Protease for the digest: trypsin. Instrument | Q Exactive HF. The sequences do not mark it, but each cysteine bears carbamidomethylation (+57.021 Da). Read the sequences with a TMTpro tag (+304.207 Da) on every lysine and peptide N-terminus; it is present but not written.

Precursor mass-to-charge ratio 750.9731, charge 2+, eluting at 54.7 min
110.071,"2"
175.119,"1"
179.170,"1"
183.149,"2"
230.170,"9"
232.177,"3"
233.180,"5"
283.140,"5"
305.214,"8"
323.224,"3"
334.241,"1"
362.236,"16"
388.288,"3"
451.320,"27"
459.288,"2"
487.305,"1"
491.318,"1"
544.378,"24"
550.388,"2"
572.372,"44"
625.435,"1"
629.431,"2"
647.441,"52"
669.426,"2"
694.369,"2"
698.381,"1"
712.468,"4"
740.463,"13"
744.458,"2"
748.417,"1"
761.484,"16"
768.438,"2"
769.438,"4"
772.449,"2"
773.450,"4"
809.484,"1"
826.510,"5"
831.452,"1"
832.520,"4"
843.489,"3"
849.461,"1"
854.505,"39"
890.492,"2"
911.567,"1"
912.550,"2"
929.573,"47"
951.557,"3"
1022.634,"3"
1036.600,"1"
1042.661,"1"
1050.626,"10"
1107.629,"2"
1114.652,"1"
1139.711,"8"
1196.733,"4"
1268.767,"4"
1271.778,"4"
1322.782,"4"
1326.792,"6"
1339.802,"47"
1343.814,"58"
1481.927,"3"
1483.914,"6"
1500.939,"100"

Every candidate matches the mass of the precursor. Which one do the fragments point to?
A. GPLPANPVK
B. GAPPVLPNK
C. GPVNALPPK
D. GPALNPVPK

Answer: A

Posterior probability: 0.99
Annotated peaks: 283.140 -> internal PAN; 305.214 -> intact tag; 334.241 -> a1; 362.236 -> b1; 451.320 -> y1; 459.288 -> b2; 544.378 -> a3; 550.388 -> y2; 572.372 -> b3; 629.431 -> y3-H2O; 647.441 -> y3; 669.426 -> b4; 712.468 -> a5; 740.463 -> b5; 744.458 -> y4-NH3; 761.484 -> y4; 826.510 -> a6; 832.520 -> y5; 854.505 -> b6; 912.550 -> y6-NH3; 929.573 -> y6; 951.557 -> b7; 1022.634 -> a8; 1042.661 -> y7; 1050.626 -> b8; 1139.711 -> y8; 1500.939 -> precursor